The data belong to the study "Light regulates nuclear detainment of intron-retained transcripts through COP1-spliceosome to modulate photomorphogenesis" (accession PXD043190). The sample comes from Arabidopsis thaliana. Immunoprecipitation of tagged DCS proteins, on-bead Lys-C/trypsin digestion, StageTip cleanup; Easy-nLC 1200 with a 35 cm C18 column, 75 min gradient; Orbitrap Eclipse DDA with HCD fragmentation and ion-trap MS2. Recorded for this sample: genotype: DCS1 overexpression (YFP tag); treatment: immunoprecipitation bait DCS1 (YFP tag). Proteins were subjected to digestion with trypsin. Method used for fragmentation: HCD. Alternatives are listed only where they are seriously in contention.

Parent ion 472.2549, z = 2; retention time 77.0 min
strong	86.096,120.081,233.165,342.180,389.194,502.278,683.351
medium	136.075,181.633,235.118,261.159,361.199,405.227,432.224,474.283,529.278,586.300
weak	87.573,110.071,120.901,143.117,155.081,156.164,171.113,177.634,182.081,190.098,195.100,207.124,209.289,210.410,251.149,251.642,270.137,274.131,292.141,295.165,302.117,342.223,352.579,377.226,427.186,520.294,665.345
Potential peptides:
1) LFPGPHLY, probability 99%
Calculated monoisotopic mass: 942.4963 Da
Observed mass: 942.495 Da
Specificity: one end was not made by the enzyme
Ion assignments: 86.096 immonium L/I | 110.071 immonium H | 120.081 immonium F | 136.075 immonium Y | 155.081 internal PG | 182.081 y1 | 207.124 internal PH-CO | 233.165 a2 | 235.118 internal PH | 251.149 internal HL | 261.159 b2 | 292.141 internal GPH | 295.165 y2 | 342.180 y6^2 | 389.194 internal PGPH | 405.227 internal GPHL | 432.224 y3 | 502.278 internal PGPHL | 529.278 y4 | 586.300 y5 | 683.351 y6